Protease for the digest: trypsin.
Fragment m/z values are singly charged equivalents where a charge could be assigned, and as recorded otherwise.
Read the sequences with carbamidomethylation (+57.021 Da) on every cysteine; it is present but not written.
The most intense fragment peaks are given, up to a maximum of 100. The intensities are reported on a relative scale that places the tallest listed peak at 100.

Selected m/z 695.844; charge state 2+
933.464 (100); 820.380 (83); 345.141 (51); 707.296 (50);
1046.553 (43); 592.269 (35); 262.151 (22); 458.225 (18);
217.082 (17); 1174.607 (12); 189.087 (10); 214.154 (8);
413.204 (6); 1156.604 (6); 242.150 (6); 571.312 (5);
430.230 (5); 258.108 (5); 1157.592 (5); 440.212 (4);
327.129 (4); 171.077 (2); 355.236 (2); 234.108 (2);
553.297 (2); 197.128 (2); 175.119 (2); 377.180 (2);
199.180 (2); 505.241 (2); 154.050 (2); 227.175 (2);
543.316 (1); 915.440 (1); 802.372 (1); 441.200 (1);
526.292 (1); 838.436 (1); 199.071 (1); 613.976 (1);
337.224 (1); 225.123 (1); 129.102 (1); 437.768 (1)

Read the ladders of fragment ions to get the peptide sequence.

Precursor m/z 695.844 at 2+ works out to 1389.673 Da neutral mass.

Start at 19.018 (water plus a proton) and follow the y series from the C-terminus:
y1 175.119: +156.101 = R
y2 262.151: +87.032 = S
y3 377.180: +115.029 = D
y4 505.241: +128.061 = Q
y5 592.269: +87.028 = S
y6 707.296: +115.027 = D
y7 820.380: +113.084 = L/I
y8 933.464: +113.084 = L/I
y9 1046.553: +113.089 = L/I
y10 1174.607: +128.054 = Q
The last y ion falls 216.07 short of MH+, which corresponds to tentatively D + T, or E + S, order unknown

From the N-terminus, the b series, with one proton (1.007) as its origin:
b2 217.082: +216.075 = tentatively D + T, or E + S, order unknown
b3 345.141: +128.059 = Q
b4 458.225: +113.084 = L/I
b5 571.312: +113.087 = L/I

Putting the steps together: <gap 216.075>QLLLDSQDSR. This is not a full sequence. L stands for leucine or isoleucine, which have the same mass.

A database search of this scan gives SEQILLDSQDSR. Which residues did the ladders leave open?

The gap of 216.075 is SE, calculated 216.075.
Its calculated mass is 1389.674 Da, and the precursor gives 1389.673.

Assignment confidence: 0.99
Fragment matches: 175.119 = y1+ | 189.087 = a2+ | 199.071 = b2-H2O+ | 199.180 = internal IL-CO | 214.154 = internal QI-CO | 217.082 = b2+ | 227.175 = internal IL | 242.150 = internal QI | 258.108 = internal EQ | 262.151 = y2+ | 327.129 = b3-H2O+ | 345.141 = b3+ | 355.236 = internal QIL | 377.180 = y3+ | 430.230 = a4+ | 440.212 = b4-H2O+ | 441.200 = b4-NH3+ | 458.225 = b4+ | 505.241 = y4+ | 543.316 = a5+ | 553.297 = b5-H2O+ | 571.312 = b5+ | 592.269 = y5+ | 707.296 = y6+ | 802.372 = y7-H2O+ | 820.380 = y7+ | 933.464 = y8+ | 1046.553 = y9+ | 1156.604 = y10-H2O+ | 1174.607 = y10+